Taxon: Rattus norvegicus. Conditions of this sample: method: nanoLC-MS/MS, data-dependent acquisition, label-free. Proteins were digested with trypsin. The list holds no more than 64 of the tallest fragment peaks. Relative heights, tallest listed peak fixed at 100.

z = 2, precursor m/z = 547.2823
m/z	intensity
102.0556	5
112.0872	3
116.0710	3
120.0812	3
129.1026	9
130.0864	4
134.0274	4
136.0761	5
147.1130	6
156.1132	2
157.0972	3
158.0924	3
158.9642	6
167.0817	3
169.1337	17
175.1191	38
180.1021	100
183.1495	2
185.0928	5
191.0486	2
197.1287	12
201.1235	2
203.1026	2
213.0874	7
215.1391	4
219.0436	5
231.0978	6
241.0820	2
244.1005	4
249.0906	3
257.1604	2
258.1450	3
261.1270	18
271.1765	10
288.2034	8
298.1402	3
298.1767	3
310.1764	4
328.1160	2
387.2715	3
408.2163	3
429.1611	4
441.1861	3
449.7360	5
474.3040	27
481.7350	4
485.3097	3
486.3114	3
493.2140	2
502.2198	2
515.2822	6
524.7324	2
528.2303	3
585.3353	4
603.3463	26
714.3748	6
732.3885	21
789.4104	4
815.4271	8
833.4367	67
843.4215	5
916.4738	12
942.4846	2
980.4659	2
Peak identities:
175.1191  y1 +R
288.2034  y2 +I
387.2715  y3 +V
474.3040  y4 +S
603.3463  y5 +E
732.3885  y6 +E
833.4367  y7 +T
980.4659  y8 +M(+15.99)
261.1270  b2 +LM(+15.99)
158.0924  y1-NH3
271.1765  y2-NH3
585.3353  y5-H2O
714.3748  y6-H2O
815.4271  y7-H2O
408.2163  y7-H2O²⁺
916.4738  y8-CH4SO
481.7350  y8-H2O²⁺
197.1287  b2-CH4SO
298.1767  b3-CH4SO
515.2822  parent-CH4SO²⁺
203.1026  int TE-CO
213.0874  int TE-H2O
231.0978  int TE
249.0906  int M(+15.99)T
102.0556  imm(E)
112.0872  imm(R-NH3)
Peptide call: LM(+15.99)TEESVIR
Confidence: 99%
Mods: oxidation on M2
Calculated mass: 1092.5485 Da
Precursor mass error: +1.4 ppm
Share of listed intensity explained: 56%
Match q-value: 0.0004
Measured neutral mass: 1092.550 Da